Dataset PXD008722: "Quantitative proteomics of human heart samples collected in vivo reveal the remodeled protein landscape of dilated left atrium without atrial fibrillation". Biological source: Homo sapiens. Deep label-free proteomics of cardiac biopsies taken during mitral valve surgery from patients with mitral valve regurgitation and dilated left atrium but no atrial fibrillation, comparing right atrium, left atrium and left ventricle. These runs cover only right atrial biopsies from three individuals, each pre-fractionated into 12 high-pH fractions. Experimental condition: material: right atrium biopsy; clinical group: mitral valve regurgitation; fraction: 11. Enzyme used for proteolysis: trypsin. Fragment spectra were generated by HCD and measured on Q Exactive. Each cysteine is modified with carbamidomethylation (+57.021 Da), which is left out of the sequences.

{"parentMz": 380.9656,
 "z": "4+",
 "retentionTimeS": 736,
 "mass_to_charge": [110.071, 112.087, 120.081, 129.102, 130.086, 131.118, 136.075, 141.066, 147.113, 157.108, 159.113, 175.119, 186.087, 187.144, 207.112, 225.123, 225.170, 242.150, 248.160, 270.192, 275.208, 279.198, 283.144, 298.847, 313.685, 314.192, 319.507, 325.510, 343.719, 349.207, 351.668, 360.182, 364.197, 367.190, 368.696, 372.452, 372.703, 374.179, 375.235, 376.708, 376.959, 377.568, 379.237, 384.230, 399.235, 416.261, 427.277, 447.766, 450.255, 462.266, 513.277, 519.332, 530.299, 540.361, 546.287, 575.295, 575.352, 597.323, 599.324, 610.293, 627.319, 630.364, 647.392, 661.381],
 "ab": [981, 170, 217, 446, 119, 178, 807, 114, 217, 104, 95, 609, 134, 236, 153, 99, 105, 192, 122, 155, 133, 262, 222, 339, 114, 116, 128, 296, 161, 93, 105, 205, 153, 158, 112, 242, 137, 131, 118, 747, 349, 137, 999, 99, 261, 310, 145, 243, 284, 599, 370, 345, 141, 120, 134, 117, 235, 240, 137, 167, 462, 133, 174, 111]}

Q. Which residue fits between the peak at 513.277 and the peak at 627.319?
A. Spacing 114.042 -> asparagine (N), residue mass 114.043.

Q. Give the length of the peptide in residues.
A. Residues: 12.

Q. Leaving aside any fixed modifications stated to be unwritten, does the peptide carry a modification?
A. Yes, the following: deamidation on Q8.

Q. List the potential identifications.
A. RLENNHAQ(+0.98)LLRR (0.99)

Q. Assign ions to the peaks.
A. y6++ 379.24, imm H 110.07, p-NH3++++ 376.71, y1 175.12, b5 627.32, b4 513.28, p-NH3++++ iso1 376.96, y7+++ 298.85, y4++ 279.20, b3 399.24, y7++ 447.77, imm R-NH3 112.09, b5-NH3 610.29, y5++ 343.72, b2 270.19, y3-NH3 427.28, a5 599.32, b6-NH3++ 374.18, y4-NH3 540.36, y2-NH3 314.19, y1-H2O 157.11

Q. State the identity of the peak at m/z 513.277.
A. m/z 513.277 corresponds to b4, i.e. the first 4 residues (RLEN), charge 1+.

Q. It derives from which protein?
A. Caveolae-associated protein 2 (CAVIN2, O95810), residues 141 to 152.

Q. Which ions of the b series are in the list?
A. b2, b3, b4 and b5.